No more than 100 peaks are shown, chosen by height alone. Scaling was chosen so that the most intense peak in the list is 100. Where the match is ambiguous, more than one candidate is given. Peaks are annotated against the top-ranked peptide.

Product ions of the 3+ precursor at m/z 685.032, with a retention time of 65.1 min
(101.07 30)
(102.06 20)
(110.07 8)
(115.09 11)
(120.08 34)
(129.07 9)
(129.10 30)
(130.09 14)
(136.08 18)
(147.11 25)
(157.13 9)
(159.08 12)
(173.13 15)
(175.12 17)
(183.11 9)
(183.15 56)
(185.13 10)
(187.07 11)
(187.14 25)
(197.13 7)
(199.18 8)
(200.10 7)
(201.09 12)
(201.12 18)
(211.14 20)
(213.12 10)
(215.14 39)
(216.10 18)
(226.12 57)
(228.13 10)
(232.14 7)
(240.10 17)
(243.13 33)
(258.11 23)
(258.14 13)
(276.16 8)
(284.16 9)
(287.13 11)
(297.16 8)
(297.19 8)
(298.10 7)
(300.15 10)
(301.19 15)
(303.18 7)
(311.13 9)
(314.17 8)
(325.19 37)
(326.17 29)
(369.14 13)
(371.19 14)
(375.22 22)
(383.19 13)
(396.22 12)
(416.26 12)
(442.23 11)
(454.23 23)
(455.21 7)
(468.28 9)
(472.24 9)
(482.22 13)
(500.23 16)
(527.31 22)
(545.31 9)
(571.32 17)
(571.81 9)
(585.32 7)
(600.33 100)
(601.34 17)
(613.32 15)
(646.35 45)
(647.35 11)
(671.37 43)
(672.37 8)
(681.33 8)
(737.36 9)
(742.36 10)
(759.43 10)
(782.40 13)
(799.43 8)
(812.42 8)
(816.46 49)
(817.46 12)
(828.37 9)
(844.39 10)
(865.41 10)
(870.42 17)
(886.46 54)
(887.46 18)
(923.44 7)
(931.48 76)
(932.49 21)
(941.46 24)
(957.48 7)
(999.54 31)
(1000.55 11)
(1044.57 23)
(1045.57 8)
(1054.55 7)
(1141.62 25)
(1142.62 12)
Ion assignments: y1 = 147.11, y2 = 276.16, y3 = 375.22, y5 = 600.33, y6 = 671.37, y7 = 799.43, y8 = 886.46, y9 = 999.54, b2 = 243.13, b3 = 300.15, b5 = 500.23, b6 = 613.32, b7 = 742.36, b8 = 870.42, b9 = 941.46, b10 = 1054.55, y1-H2O = 129.10, y1-NH3 = 130.09, y2-H2O = 258.14, y7-NH3 = 782.40, b5-H2O = 482.22, b9-H2O = 923.44, a2 = 215.14, a5 = 472.24, a6 = 585.32, int. GEA-H2O = 240.10, int. GEA = 258.11, int. SQA = 287.13, int. QAP = 297.16, int. EAL = 314.17, int. PQV = 325.19, int. LEQ = 371.19, int. APQV = 396.22, int. ALEQ = 442.23, int. PQVE = 454.23, imm. Q = 101.07, imm. E = 102.06, y5 M+1 = 601.34, y6 M+1 = 672.37, y8 M+1 = 887.46, y9 M+1 = 1000.55
Proposed sequence: LEGEALEQAIISQAPQVEK (0.99)
Modifications: none
Intensity explained: 46%
Backbone bonds with an ion: 15 of 18
Source protein: Tyrosine-protein kinase ZAP-70 (ZAP70, P43403)
Residues: 133-151
Species: Homo sapiens
Precursor neutral mass: 2052.074 Da
Order not fixed by the main ion series: L1-E2, E4-A5, P15-Q16

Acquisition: The sample comes from Homo sapiens. Cytoplasmic protein fraction of SW480 cells; shotgun bottom-up proteomics on a Q Exactive. Sample conditions: strain: SW480; material: cells; health: colon carcinoma; treatment: KP1339; extract: cytoplasmic fraction; method: Q Exactive shotgun proteomics. Digestion was done with trypsin. For these spectra the fragmentation method was HCD.